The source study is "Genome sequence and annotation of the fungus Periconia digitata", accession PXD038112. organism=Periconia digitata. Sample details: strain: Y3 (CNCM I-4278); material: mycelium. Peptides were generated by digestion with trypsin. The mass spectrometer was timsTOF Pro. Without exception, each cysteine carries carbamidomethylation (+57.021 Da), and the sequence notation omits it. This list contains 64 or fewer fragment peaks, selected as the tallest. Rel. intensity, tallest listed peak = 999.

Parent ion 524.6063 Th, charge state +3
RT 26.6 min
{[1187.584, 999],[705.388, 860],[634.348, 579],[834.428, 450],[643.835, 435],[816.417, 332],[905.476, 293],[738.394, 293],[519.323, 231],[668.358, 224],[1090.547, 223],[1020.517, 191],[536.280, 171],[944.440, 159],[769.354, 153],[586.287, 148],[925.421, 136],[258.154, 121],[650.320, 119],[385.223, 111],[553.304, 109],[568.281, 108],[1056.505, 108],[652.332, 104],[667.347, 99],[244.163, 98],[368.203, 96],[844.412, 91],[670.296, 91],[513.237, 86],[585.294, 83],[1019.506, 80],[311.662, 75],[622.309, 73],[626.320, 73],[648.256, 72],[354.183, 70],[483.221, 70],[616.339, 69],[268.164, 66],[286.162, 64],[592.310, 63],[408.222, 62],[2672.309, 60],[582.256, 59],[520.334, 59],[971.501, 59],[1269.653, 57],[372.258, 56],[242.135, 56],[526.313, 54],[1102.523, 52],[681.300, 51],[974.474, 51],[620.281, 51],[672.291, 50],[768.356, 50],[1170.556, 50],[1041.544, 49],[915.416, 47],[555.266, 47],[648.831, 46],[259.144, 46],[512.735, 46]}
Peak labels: y2 at 244.163, y3 at 372.258, y4 at 519.323, y5 at 634.348, y6 at 705.388, y7 at 834.428, y8 at 905.476, y9 at 1019.506, y10 at 1090.547, y11 at 1187.584, y12^2 at 643.835, b3 at 385.223, b5 at 553.304, b6 at 667.347, b7 at 738.394, y5-H2O at 616.339, y7-H2O at 816.417, y11-NH3 at 1170.556, y11-H2O^2 at 585.294, y12-NH3 at 1269.653, b6-NH3 at 650.320, a2 at 258.154, internal VPA at 268.164
Call: WVVPANAEADFKPK 99%
PTMs: none
Mass error: -11.0 ppm
Source protein: Dipeptidyl-peptidase V (PDIGIT_LOCUS10922, A0A9W4XXH6)
Position in protein: 372-385
Measured neutral mass: 1570.797 Da